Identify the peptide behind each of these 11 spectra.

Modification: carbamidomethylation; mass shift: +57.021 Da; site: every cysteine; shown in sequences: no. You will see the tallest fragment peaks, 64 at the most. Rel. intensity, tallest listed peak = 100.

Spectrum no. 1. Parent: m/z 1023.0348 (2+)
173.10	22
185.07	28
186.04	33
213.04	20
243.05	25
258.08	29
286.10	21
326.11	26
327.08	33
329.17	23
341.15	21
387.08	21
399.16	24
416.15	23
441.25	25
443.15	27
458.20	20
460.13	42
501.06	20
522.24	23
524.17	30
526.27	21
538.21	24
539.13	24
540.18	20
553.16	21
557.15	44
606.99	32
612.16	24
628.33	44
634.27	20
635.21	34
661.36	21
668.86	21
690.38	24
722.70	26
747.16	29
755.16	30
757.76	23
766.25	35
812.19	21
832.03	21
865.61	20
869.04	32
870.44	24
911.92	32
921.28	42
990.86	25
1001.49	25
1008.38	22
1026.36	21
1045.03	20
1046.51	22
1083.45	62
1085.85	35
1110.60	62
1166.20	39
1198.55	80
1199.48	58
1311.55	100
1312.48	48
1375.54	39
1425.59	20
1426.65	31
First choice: VLEQSIIDM[+15.9949]QEDLVQLR
How sure: highly likely
Lower-ranked matches: none found
Modifications: oxidation on M9 | Elemental formula: C87H149N23O31S | Error: +2.0 ppm | Measured neutral mass: 2044.055 Da | Residues the ladder does not order: V1-L2, E3-S5, I7-M9, Q10-D12, L13-V14, Q15-R17
Interpreted peaks: 416.15: y3 | 628.33: y5 | 501.06: y8²⁺ | 1375.54: y11 | 213.04: b2 | 557.15: b5 | 399.16: y3-NH3 | 766.25: b7-NH3 | 185.07: a2

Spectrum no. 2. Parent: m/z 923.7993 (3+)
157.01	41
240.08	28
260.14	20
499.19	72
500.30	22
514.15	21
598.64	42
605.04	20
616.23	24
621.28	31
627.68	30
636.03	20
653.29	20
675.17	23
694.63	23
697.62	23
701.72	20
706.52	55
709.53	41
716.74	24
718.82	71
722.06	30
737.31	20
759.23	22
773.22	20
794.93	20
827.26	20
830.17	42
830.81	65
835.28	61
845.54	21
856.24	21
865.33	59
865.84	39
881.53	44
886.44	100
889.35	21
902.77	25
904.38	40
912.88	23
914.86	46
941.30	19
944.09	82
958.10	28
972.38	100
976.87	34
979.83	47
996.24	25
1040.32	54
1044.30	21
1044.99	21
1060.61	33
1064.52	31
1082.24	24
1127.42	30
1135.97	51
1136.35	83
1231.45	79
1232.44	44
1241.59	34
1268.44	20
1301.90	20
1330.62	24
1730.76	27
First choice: AIEGGVYNHVPDDGREFVVTDPAAIK
How sure: highly likely
Lower-ranked matches: none found
Modifications: none | Elemental formula: C123H189N33O40 | Error: -0.3 ppm | Measured neutral mass: 2768.376 Da | Residues the ladder does not order: A1-H9, P11-D12, G14-E16, F17-D21, P22-A24, I25-K26
Interpreted peaks: 260.14: y2 | 499.19: y5 | 1060.61: y10 | 701.72: y13²⁺ | 759.23: y14²⁺ | 865.33: y16²⁺ | 914.86: y17²⁺ | 941.30: b9 | 1136.35: b21²⁺ | 157.01: a2 | 1040.32: b10 or y19²⁺ | 1127.42: b21-H2O²⁺ or b21-NH3²⁺ | 500.30: y5 isotope

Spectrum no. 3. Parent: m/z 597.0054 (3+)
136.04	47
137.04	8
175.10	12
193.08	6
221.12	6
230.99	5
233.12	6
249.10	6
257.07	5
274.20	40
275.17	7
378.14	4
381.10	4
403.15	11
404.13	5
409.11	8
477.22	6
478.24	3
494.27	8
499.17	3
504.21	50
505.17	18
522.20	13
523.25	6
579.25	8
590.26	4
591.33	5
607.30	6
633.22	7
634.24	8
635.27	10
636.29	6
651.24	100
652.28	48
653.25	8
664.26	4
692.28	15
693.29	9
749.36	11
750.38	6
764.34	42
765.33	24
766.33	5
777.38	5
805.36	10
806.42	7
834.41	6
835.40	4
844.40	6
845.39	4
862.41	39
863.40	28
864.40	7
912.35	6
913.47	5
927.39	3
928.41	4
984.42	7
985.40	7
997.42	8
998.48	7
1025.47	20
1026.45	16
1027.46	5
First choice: LGTHLLGLGYLFTEVR
How sure: almost certain
Lower-ranked matches: none found
Modifications: none | Elemental formula: C84H133N21O22 | Error: +0.5 ppm | Measured neutral mass: 1787.994 Da | Residues the ladder does not order: L1-H4
Interpreted peaks: 175.10: y1 | 274.20: y2 | 403.15: y3 | 504.21: y4 | 651.24: y5 | 764.34: y6 | 927.39: y7 | 984.42: y8 | 409.11: b4 | 522.20: b5 | 635.27: b6 | 692.28: b7 | 805.36: b8 | 862.41: b9 | 1025.47: b10 | 257.07: y2-NH3 | 633.22: y5-H2O | 844.40: b9-H2O | 749.36: b14-H2O²⁺ | 381.10: a4 | 494.27: a5 | 607.30: a6 | 136.04: Y immonium | 505.17: y4 isotope | 652.28: y5 isotope | 765.33: y6 isotope | 845.39: b9-H2O isotope | 863.40: b9 isotope | 1026.45: b10 isotope

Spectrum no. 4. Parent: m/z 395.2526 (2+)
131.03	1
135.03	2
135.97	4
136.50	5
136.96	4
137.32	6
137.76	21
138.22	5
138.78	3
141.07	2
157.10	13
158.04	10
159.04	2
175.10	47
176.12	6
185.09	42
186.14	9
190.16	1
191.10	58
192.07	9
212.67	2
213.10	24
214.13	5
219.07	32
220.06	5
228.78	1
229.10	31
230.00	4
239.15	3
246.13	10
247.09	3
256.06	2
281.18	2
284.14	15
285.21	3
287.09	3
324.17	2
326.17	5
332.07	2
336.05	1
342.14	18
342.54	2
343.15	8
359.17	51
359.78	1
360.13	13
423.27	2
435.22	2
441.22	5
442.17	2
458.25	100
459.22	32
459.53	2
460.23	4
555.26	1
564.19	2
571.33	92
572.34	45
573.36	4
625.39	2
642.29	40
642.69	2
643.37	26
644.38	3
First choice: FAIVIAR
How sure: almost certain
Lower-ranked matches: none found
Modifications: none | Elemental formula: C38H64N10O8 | Error: -0.3 ppm | Measured neutral mass: 788.491 Da | Residues the ladder does not order: none
Interpreted peaks: 175.10: y1 | 246.13: y2 | 359.17: y3 | 458.25: y4 | 571.33: y5 | 642.29: y6 | 219.07: b2 | 332.07: b3 | 157.10: y1-H2O | 342.14: y3-NH3 | 441.22: y4-NH3 | 191.10: a2 | 442.17: y4-NH3 isotope | 459.22: y4 isotope | 572.34: y5 isotope

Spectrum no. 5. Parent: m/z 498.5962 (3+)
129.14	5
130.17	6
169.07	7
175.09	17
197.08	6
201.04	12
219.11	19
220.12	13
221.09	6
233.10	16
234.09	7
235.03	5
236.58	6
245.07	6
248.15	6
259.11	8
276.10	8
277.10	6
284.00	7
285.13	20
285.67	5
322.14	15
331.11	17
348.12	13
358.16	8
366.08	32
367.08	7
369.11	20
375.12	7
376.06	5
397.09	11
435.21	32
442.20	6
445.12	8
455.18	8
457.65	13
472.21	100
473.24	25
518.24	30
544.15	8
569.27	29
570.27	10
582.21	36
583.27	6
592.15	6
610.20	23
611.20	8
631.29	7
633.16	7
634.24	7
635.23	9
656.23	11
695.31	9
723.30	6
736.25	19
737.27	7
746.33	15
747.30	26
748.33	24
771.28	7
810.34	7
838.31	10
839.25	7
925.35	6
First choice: DLHPFIDSPPVTR
How sure: almost certain
Lower-ranked matches: none found
Modifications: none | Elemental formula: C68H104N18O20 | Error: -0.4 ppm | Measured neutral mass: 1492.767 Da | Residues the ladder does not order: D1-H3, P4-F5
Interpreted peaks: 175.09: y1 | 276.10: y2 | 375.12: y3 | 472.21: y4 | 236.58: y4²⁺ | 569.27: y5 | 285.13: y5²⁺ | 656.23: y6 | 771.28: y7 | 366.08: b3 | 610.20: b5 | 723.30: b6 | 838.31: b7 | 925.35: b8 | 259.11: y2-NH3 | 358.16: y3-NH3 | 455.18: y4-NH3 | 348.12: b3-H2O | 445.12: b4-H2O | 592.15: b5-H2O | 201.04: a2 | 582.21: a5 | 367.08: b3 isotope | 473.24: y4 isotope | 570.27: y5 isotope | 611.20: b5 isotope | 839.25: b7 isotope

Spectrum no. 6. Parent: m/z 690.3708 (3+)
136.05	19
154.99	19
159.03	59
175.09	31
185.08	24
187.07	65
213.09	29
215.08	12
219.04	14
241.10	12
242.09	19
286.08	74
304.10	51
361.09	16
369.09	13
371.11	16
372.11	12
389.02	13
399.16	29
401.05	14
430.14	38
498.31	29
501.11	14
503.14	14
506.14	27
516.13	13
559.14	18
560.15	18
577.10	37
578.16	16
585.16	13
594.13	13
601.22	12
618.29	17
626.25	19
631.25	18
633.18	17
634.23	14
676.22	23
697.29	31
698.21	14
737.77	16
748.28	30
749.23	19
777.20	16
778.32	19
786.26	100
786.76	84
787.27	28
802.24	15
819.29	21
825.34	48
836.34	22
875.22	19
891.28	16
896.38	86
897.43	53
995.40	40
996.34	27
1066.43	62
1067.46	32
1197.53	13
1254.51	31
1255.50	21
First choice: SVVIVPGYGMAVAQAQHSVR
How sure: almost certain
Lower-ranked matches: none found
Modifications: none | Elemental formula: C91H149N27O26S | Error: +0.9 ppm | Measured neutral mass: 2068.091 Da | Residues the ladder does not order: S1-V2, V5-P6, G7-Y8, Q16-H17, S18-V19
Interpreted peaks: 175.09: y1 | 361.09: y3 | 626.25: y5 | 697.29: y6 | 825.34: y7 | 896.38: y8 | 995.40: y9 | 1066.43: y10 | 1197.53: y11 | 1254.51: y12 | 737.77: y14²⁺ | 836.34: y16²⁺ | 187.07: b2 | 286.08: b3 | 399.16: b4 | 159.03: a2 | 786.26: y15²⁺ or b16²⁺ | 136.05: Y immonium | 698.21: y6 isotope | 897.43: y8 isotope | 996.34: y9 isotope | 1067.46: y10 isotope | 1255.50: y12 isotope

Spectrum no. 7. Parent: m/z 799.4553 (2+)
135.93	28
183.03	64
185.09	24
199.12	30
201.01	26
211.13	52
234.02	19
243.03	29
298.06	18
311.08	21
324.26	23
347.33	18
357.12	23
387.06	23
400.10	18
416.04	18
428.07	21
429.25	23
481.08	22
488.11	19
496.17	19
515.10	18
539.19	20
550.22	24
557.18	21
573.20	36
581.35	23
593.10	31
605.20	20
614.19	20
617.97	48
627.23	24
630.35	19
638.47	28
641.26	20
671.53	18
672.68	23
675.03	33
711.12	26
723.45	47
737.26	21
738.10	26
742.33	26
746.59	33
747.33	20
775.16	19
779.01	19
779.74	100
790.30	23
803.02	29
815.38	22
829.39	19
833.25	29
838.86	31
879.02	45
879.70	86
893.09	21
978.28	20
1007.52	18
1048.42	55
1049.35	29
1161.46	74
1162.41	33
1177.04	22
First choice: LIPLLEESNLELSK
How sure: highly likely
Lower-ranked matches: none found
Modifications: none | Elemental formula: C72H124N16O24 | Error: -0.9 ppm | Measured neutral mass: 1596.896 Da | Residues the ladder does not order: L1-P3, E6-E11, S13-K14
Interpreted peaks: 234.02: y2 | 347.33: y3 | 1048.42: y9 | 1161.46: y10 | 581.35: y10²⁺ | 324.26: b3 | 550.22: b5 | 199.12: a2 | 1049.35: y9 isotope | 1162.41: y10 isotope

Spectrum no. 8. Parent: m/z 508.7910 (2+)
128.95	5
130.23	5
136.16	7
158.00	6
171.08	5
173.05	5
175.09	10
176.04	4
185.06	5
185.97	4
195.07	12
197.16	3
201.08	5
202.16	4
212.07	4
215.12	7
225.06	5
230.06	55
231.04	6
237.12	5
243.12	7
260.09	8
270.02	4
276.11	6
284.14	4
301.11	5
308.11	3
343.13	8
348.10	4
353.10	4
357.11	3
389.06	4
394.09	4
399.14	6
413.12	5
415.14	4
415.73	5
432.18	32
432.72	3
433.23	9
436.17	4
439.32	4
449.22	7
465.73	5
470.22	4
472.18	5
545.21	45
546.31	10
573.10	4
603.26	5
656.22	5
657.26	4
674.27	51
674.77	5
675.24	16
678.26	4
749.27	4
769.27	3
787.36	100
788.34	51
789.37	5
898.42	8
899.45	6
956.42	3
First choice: TQIELGVTR
How sure: almost certain
Lower-ranked matches: none found
Modifications: none | Elemental formula: C43H77N13O15 | Error: +1.2 ppm | Measured neutral mass: 1015.567 Da | Residues the ladder does not order: T1-Q2, G6-V7
Interpreted peaks: 175.09: y1 | 276.11: y2 | 432.18: y4 | 545.21: y5 | 674.27: y6 | 787.36: y7 | 230.06: b2 | 343.13: b3 | 472.18: b4 | 158.00: y1-NH3 | 415.14: y4-NH3 | 656.22: y6-H2O | 898.42: y8-NH3 | 212.07: b2-H2O | 546.31: y5 isotope | 788.34: y7 isotope | 899.45: y8-NH3 isotope

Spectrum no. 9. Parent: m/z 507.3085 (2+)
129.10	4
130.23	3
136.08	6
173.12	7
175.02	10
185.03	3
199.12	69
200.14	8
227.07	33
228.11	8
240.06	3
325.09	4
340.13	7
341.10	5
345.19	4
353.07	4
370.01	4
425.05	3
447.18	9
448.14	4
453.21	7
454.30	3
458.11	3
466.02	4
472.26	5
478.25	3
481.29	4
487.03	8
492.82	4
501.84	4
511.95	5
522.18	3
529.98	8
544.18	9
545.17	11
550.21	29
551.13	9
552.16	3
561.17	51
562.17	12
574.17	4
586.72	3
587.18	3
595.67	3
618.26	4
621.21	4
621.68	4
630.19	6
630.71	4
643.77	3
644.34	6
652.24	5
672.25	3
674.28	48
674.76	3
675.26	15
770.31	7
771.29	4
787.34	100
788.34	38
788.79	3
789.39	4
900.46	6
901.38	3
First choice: LILINSQGR
How sure: almost certain
Lower-ranked matches: none found
Modifications: none | Elemental formula: C44H80N14O13 | Error: -0.5 ppm | Measured neutral mass: 1012.602 Da | Residues the ladder does not order: S6-G8
Interpreted peaks: 175.02: y1 | 447.18: y4 | 561.17: y5 | 674.28: y6 | 787.34: y7 | 900.46: y8 | 227.07: b2 | 340.13: b3 | 453.21: b4 | 544.18: y5-NH3 | 770.31: y7-NH3 | 550.21: b5-NH3 | 199.12: a2 | 551.13: b5-NH3 isotope | 562.17: y5 isotope | 771.29: y7-NH3 isotope | 788.34: y7 isotope | 901.38: y8 isotope

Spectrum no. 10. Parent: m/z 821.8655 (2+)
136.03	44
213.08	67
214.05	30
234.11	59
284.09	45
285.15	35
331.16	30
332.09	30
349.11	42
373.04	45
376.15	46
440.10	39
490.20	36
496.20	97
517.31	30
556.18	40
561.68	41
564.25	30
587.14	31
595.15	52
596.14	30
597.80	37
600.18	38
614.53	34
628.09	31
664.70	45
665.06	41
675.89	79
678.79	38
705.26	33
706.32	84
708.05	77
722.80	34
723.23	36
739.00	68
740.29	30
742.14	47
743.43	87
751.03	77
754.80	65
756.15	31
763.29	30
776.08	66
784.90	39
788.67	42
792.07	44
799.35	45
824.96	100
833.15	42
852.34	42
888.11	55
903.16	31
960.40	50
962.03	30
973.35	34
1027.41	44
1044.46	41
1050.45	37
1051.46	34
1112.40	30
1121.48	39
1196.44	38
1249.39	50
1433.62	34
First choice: YPDATNEEQVFDSK
How sure: almost certain
Lower-ranked matches: none found
Modifications: none | Elemental formula: C71H103N17O28 | Error: +0.4 ppm | Measured neutral mass: 1641.716 Da | Residues the ladder does not order: P2-D3, T5-E7, S13-K14
Interpreted peaks: 234.11: y2 | 349.11: y3 | 496.20: y4 | 595.15: y5 | 723.23: y6 | 852.34: y7 | 1196.44: y10 | 740.29: y13²⁺ | 376.15: b3 | 331.16: y3-H2O | 763.29: a7

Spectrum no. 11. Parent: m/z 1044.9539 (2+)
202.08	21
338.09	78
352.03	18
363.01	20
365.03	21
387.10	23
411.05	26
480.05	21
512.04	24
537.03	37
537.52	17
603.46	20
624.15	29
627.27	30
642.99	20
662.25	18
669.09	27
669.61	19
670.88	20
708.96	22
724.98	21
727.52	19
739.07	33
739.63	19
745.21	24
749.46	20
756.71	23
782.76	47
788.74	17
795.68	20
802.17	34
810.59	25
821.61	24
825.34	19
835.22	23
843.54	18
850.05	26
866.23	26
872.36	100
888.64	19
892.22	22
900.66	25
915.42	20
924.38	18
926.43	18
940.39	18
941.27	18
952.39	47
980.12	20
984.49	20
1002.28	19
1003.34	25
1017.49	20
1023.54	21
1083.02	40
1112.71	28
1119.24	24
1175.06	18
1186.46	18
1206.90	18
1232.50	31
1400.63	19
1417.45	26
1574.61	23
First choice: EPSDSGVGQTESLYDADYR
How sure: highly likely
Lower-ranked matches: none found
Modifications: none | Elemental formula: C87H129N23O37 | Error: +0.6 ppm | Measured neutral mass: 2087.893 Da | Residues the ladder does not order: E1-V7, G8-Q9, T10-E11, Y14-D17, Y18-R19
Interpreted peaks: 338.09: y2 | 802.17: y6 | 915.42: y7 | 1002.28: y8 | 1232.50: y10 | 1417.45: y12 | 411.05: b4-H2O | 940.39: b10-H2O | 941.27: b10-NH3

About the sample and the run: The sample was obtained from Trichodesmium erythraeum IMS101. Sample conditions: strain: IMS101. Digestion: trypsin. Data were collected on Orbitrap Fusion. The fragment scans are low resolution (about ±0.5 m/z).